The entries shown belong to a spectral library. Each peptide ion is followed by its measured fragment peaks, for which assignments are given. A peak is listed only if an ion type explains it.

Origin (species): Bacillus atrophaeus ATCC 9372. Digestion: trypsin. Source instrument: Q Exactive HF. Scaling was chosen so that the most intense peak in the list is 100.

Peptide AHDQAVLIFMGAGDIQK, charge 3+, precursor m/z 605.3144
129.102/12.8 "y_1-H2O", 130.086/5.7 "y_1-NH3", 147.113/7.8 "y_1", 209.104/3.3 "b_2", 233.164/6.1 "int IF-CO",
242.148/5.7 "int IQ", 244.092/3.7 "int DQ", 251.121/15.8 "int FM-CO", 257.160/8.5 "y_2-H2O", 258.144/11.0 "y_2-NH3",
261.158/3.3 "int IF", 275.171/9.7 "y_2", 279.113/3.5 "int FM", 301.112/6.5 "int GAGD", 311.648/4.7 "b_6++",
336.136/3.8 "int FMG", 368.192/10.9 "b_7++", 388.255/11.6 "y_3", 414.196/8.0 "int DQAV", 424.733/5.1 "b_8++",
452.184/7.6 "b_4", 495.233/3.0 "a_5", 503.283/2.9 "y_4", 523.223/24.1 "b_5", 560.305/20.4 "y_5",
594.294/5.9 "a_6", 622.293/53.1 "b_6", 631.338/14.2 "y_6", 671.337/5.3 "y_7-NH3", 688.361/100.0 "y_7",
707.383/7.3 "a_7", 718.355/4.8 "b_7-NH3", 735.377/81.5 "b_7", 819.400/34.8 "y_8", 848.461/46.3 "b_8",
966.469/28.0 "y_9", 995.527/14.7 "b_9"
Chance of being right: 99%

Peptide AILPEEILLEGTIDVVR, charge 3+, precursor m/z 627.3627
157.133/62.3 "a_2", 175.119/19.6 "y_1", 185.128/67.4 "b_2", 187.144/6.6 "int TI-CO", 199.107/8.7 "int PE-CO",
199.180/6.4 "int IL-CO", 215.139/9.8 "int TI", 227.102/23.3 "int PE", 227.174/5.7 "int IL", 243.133/12.7 "int EI",
257.160/3.8 "y_2-NH3", 274.187/6.7 "y_2", 298.213/13.3 "b_3", 356.145/47.1 "int PEE", 356.217/4.4 "int EIL",
372.175/4.6 "int EEI", 373.255/31.4 "y_3", 427.253/3.3 "int IDVV", 469.229/42.8 "int LPEE", 469.298/3.2 "int EILL",
471.251/3.9 "y_4-NH3", 488.282/52.4 "y_4", 582.313/40.0 "int PEEIL", 601.365/30.6 "y_5", 653.348/26.0 "b_6",
695.396/26.5 "int PEEILL", 702.412/18.9 "y_6", 738.442/4.6 "a_7", 741.426/15.7 "y_7-H2O", 759.435/100.0 "y_7",
766.431/34.6 "b_7", 782.930/3.7 "y_14-H2O++", 870.466/28.6 "y_8-H2O", 879.514/13.1 "b_8", 888.476/66.5 "y_8",
983.556/12.3 "y_9-H2O", 1001.561/38.1 "y_9", 1096.626/8.3 "y_10-H2O", 1227.718/6.1 "y_11", 1356.763/5.5 "y_12"
Chance of being right: 99%